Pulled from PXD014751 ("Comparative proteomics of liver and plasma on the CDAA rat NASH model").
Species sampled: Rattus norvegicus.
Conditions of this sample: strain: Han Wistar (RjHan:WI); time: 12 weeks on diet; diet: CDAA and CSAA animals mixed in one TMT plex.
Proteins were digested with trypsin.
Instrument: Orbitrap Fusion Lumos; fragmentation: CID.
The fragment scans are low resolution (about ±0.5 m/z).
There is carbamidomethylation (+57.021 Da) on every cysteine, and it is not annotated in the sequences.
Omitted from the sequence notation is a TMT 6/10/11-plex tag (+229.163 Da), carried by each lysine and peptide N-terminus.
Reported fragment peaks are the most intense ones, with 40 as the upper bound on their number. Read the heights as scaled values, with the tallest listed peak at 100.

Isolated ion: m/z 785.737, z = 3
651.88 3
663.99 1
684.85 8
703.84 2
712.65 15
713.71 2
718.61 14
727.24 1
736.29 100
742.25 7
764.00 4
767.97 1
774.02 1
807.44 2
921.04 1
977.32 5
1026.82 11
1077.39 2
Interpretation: NDANPETHAFVTSPEIVTAL
Confidence in the match: 0.90
PTMs: only the fixed ones | Molecular formula: C101[13C]4H164N25[15N]O35 | Explained intensity: 17% | Bond coverage: 5 of 19 | Source protein: Aconitate hydratase, mitochondrial (Aco2, Q9ER34) | Protein positions: 480-499
Peak assignments:
  742.25 y7
  764.00 b12^2
  977.32 b16^2
  1026.82 b17^2
  1077.39 b18^2